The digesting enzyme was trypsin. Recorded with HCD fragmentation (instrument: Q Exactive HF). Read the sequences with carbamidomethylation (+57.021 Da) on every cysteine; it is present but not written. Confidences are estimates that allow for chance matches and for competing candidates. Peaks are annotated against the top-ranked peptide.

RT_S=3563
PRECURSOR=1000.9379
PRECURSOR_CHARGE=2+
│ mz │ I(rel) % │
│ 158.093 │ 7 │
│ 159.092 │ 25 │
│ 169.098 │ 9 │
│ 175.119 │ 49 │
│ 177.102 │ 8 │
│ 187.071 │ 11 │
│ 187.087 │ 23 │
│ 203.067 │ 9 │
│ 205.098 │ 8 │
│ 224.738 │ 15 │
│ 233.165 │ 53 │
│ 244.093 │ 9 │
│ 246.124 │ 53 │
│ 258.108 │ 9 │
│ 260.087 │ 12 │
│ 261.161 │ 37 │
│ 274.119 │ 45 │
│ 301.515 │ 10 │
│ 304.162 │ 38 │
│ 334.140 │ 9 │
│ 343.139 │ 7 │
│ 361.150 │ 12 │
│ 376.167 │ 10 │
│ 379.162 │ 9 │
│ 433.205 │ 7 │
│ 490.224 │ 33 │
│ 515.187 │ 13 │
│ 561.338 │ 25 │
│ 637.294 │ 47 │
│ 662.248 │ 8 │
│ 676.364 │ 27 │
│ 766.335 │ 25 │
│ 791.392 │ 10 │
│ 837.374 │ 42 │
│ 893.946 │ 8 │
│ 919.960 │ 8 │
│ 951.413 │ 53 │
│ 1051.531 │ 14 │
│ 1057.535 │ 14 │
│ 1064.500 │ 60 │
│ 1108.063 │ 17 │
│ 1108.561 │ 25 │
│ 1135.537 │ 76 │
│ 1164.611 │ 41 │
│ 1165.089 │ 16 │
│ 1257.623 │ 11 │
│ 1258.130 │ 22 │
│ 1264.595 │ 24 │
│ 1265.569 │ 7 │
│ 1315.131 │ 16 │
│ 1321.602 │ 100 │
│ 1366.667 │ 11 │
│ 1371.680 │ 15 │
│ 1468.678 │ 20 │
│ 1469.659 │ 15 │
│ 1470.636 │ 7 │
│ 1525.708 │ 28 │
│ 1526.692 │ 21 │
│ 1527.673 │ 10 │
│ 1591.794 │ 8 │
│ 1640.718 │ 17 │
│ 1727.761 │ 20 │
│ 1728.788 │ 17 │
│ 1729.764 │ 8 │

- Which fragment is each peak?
  175.119  y1 +R
304.162  y2 +E
433.205  y3 +E
490.224  y4 +G
637.294  y5 +F
766.335  y6 +E
837.374  y7 +A
951.413  y8 +N
1064.500  y9 +L
1135.537  y10 +A
1264.595  y11 +E
1321.602  y12 +G
1468.678  y13 +F
1525.708  y14 +G
1640.718  y15 +D
1727.761  y16 +S
274.119  b2 +SW
361.150  b3 +S
158.093  y1-NH3
343.139  b3-H2O
515.187  b5-H2O
662.248  b6-H2O
246.124  a2
177.102  int(GF-CO)
187.071  int(GE)
203.067  int(SD)
205.098  int(GF)
258.108  int(GEA)
260.087  int(SDG)
334.140  int(FGE)
159.092  Imm-W

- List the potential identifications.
  - SWSDGFGEALNAEFGEER, probability 0.99
Looks chimeric with: FLLDGELTTAGRHPQSDIFLDDVTVSR, charge 3, m/z 1001.52; its peaks: b2 261.161, y5 561.338, y6 676.364, y7 791.392, y14 1591.794